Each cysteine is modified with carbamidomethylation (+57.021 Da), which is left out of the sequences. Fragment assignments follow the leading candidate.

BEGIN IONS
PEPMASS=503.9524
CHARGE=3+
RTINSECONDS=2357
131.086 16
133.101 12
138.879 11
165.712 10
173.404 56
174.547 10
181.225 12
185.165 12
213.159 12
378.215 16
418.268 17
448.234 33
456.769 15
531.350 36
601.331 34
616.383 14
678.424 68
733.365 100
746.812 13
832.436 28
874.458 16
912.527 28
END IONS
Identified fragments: [(418.268, "y4"), (531.350, "y5 +I"), (678.424, "y6 +F"), (448.234, "b4"), (733.365, "b7 +IGD"), (832.436, "b8 +V")]
First choice: RYAGIGDVFIATVK, fairly high, 90%
Modified residues: none
Backbone bonds with an ion: 5 of 13
Taxon: Ferrimicrobium acidiphilum
Observed mass: 1508.835 Da

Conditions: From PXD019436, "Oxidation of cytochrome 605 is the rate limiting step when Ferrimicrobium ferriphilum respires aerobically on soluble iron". Sample source (organism): Ferrimicrobium acidiphilum DSM 19497. Sample conditions: strain: DSM 19497; material: cells. The enzyme used for digestion was trypsin. For these measurements the instrument was Orbitrap Fusion and fragmentation was done by HCD.